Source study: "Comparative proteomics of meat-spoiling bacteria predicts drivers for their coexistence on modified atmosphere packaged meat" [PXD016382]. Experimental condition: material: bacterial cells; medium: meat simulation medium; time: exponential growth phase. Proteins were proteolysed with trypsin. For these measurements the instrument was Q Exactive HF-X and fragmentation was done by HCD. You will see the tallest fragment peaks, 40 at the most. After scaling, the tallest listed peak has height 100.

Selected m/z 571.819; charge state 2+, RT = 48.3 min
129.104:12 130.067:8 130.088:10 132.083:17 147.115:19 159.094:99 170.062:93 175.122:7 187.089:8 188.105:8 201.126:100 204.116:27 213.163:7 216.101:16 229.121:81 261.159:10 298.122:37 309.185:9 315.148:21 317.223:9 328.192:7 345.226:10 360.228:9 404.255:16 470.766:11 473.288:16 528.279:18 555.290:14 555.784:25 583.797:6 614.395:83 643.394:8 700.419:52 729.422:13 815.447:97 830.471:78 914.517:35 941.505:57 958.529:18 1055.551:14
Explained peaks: y1 +R (175.122), y3 +GL (345.226), y4 +Q (473.288), y6 +AV (643.394), y7 +G (700.419), y8 +D (815.447), y9 +V (914.517), b2 +DL (229.121), b3 +V (328.192), a2 (201.126)
Putative peptide: DLVDGAVQGLR
Match probability: 0.99
Other possibilities: none close
PTMs: none
Formula: C48H83N15O17
Monoisotopic mass: 1141.6091 Da
Order not shown by the fragments: D1-L2, A6-V7, G9-L10
Likely interfering peptide: WQTDPLSGIK (2+), giving y1 (147.115), b2 (315.148), y3 (317.223), y4 (404.255), y6 (614.395), y7 (729.422), y8 (830.471), y9 (958.529)